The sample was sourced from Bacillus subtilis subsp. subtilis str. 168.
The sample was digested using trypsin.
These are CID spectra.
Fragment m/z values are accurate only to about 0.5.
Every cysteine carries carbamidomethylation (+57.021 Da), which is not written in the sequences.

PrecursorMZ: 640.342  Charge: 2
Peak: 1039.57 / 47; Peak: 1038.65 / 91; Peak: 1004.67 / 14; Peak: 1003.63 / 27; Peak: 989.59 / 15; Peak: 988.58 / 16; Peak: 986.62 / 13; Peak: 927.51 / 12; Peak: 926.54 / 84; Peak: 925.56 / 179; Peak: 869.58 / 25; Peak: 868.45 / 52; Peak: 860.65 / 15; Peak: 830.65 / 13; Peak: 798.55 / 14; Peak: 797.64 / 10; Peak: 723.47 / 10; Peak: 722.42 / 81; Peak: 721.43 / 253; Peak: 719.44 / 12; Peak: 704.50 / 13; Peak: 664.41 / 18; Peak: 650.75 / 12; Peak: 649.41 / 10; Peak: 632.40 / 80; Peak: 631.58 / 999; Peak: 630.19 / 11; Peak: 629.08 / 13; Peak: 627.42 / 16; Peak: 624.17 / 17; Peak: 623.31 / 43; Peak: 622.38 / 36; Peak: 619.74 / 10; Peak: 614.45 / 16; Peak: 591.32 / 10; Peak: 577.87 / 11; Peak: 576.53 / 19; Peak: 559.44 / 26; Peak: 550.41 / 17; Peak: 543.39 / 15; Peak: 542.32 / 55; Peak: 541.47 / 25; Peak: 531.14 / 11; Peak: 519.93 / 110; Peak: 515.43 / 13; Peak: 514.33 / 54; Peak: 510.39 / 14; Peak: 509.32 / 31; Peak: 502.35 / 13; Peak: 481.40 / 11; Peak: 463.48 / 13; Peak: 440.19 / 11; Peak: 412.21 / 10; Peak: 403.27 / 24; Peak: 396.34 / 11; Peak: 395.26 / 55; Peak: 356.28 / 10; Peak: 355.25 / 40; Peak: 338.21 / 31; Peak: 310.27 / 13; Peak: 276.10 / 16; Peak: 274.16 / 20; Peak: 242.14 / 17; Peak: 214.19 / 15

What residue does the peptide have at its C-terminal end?
Arginine, i.e. R.

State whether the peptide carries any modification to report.
No, there is none to report.

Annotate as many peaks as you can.
338.21 b3-NH3, 355.25 b3, 356.28 b3 13C, 395.26 b4-NH3, 396.34 b4-NH3 13C, 403.27 y3, 519.93 y9 2+, 541.47 b5-H2O, 542.32 b5-NH3, 543.39 b5-NH3 13C, 559.44 b5, 631.58 parent-H2O 2+, 721.43 y6, 722.42 y6 13C, 868.45 y7, 869.58 y7 13C, 925.56 y8, 926.54 y8 13C, 1038.65 y9, 1039.57 y9 13C

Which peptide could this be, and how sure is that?
QLIGFGNFEVR
Confidence in the match: 0.99
Could also be: none found

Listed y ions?
y3, y6, y7, y8 and y9.

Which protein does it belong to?
DNA-binding protein HU 1 (hbs, P08821), residues 43 to 53.